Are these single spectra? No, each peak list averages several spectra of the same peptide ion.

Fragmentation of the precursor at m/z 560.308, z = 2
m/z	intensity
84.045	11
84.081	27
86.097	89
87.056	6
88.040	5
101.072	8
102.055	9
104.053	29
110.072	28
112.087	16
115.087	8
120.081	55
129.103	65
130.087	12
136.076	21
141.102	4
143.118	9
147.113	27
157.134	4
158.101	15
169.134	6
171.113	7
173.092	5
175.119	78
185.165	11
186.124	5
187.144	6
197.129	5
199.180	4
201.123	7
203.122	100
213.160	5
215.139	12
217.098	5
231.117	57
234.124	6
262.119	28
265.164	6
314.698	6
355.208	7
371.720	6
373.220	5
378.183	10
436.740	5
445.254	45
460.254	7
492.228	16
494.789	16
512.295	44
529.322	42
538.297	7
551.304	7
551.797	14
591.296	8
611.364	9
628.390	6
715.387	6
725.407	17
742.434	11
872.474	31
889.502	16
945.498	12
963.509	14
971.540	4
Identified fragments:
| m/z | ion |
|---|---|
| 175.119 | y1 +R |
| 529.322 | y4 +PTR |
| 265.164 | y4++ |
| 628.390 | y5 +V |
| 314.698 | y5++ |
| 742.434 | y6 +N |
| 371.720 | y6++ |
| 889.502 | y7 +F |
| 445.254 | y7++ |
| 494.789 | y8++ +V |
| 231.117 | b2 +MV |
| 378.183 | b3 +F |
| 492.228 | b4 +N |
| 591.296 | b5 +V |
| 945.498 | b8 +PTR |
| 512.295 | y4-NH3 |
| 611.364 | y5-NH3 |
| 725.407 | y6-NH3 |
| 872.474 | y7-NH3 |
| 436.740 | y7-NH3++ |
| 971.540 | y8-NH3 |
| 203.122 | a2 |
| 551.304 | precursor-H2O++ |
| 551.797 | precursor-NH3++ |
| 169.134 | internal-VP-CO |
| 197.129 | internal-VP |
| 234.124 | internal-FN-CO |
| 262.119 | internal-FN |
| 355.208 | internal-PTR |
| 460.254 | internal-VFNV |
| 87.056 | Imm-N |
| 104.053 | Imm-M |
| 112.087 | Imm-R-NH3 |
| 120.081 | Imm-F |
Best match: MVFNVPTRR 99%
Mods: none
Formula: C49H82N16O12S
Explained intensity: 62%
Protein match: Cytosol aminopeptidase (pepA, P68767)
Position in protein: 157-165
Organism: Escherichia coli

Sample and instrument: Sample source (organism): Escherichia coli. Fragmentation by HCD.